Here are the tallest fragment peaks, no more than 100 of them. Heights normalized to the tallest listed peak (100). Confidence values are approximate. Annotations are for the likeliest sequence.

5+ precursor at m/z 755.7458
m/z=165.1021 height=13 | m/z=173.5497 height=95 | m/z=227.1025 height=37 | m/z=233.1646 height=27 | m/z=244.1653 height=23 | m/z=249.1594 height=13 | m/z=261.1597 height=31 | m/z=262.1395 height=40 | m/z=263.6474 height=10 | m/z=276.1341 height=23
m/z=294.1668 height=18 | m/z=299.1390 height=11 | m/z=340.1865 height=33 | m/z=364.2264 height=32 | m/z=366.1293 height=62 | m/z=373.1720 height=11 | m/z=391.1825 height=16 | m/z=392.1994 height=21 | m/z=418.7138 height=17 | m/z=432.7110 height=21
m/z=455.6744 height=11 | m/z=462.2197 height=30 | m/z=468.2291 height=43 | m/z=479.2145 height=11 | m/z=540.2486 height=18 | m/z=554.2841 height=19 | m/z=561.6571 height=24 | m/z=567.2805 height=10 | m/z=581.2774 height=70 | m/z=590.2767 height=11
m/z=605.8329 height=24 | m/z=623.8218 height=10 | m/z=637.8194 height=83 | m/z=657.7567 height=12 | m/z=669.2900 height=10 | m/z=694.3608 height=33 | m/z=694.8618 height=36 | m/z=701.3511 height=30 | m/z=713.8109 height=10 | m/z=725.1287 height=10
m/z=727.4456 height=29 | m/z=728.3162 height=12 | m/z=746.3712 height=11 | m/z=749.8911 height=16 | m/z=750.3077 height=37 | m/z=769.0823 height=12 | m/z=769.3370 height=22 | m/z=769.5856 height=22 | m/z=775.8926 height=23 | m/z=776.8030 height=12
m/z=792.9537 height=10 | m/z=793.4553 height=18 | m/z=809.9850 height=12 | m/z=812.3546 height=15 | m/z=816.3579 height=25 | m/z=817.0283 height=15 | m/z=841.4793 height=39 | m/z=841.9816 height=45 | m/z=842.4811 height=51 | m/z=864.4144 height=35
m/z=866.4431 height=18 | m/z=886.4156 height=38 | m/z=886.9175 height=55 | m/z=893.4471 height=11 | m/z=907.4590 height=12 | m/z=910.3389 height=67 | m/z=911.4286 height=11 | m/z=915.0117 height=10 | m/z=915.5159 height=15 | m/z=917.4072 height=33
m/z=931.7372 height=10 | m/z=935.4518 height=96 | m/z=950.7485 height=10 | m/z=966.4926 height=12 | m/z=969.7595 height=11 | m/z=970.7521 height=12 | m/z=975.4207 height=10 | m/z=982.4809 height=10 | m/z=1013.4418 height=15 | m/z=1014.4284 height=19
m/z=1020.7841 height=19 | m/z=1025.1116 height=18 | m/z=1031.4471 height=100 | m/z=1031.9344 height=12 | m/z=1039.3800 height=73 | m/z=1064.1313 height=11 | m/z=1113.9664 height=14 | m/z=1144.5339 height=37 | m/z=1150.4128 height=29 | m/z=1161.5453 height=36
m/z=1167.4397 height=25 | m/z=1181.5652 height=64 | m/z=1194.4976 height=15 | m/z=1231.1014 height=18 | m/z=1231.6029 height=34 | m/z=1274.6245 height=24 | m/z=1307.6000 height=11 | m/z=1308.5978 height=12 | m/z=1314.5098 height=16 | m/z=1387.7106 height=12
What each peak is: 262.14: y2 +DK, 391.18: y3 +E, 462.22: y4 +A, 590.28: y5 +Q, 750.31: y6 +C[Carbamidomethyl], 910.34: y7 +C[Carbamidomethyl], 455.67: y7++, 1039.38: y8 +E, 1167.44: y9 +Q, 1314.51: y10 +F, 657.76: y10++, 1194.50: y19++, 294.17: b2 +RH, 554.28: b4 +PY, 701.35: b5 +F, 864.41: b6 +Y, 432.71: b6++, 935.45: b7 +A, 468.23: b7++, 1161.55: b9 +PE, 581.28: b9++, 1274.62: b10 +L, 637.82: b10++, 1387.71: b11 +L, 694.36: b11++, 775.89: b12++ +Y, 1181.57: b19++, 1231.10: b20++ +V, 373.17: y3-H2O, 1150.41: y9-NH3, 907.46: a7, 227.10: int PE, 276.13: int FQ, 340.19: int PEL, 694.86: b11++ iso1, 1231.60: b20++ iso1
Candidate: RHPYFYAPELLYYANKYN[Deamidated]GVFQEC[Carbamidomethyl]C[Carbamidomethyl]QAEDK (likely) or RHPYFYAPELLYYAN[Deamidated]KYNGVFQEC[Carbamidomethyl]C[Carbamidomethyl]QAEDK (unlikely)
Too few site-determining ions to place the modification firmly.
Protein match: Albumin (ALB, P02769); Location: 168-197; Organism: Bos taurus; Neutral mass: 3773.693 Da

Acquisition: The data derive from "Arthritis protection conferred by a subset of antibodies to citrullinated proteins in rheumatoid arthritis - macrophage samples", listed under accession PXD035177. The sample originates from Mus musculus. Sample details: material: macrophage protein extract; treatment: LPS stimulation overnight; dose: 500 ng/ml LPS; extract: immunoprecipitation with biotinylated monoclonal antibody. Proteolysis: trypsin. The instrument in this experiment was Orbitrap Fusion Lumos; ions were fragmented by HCD.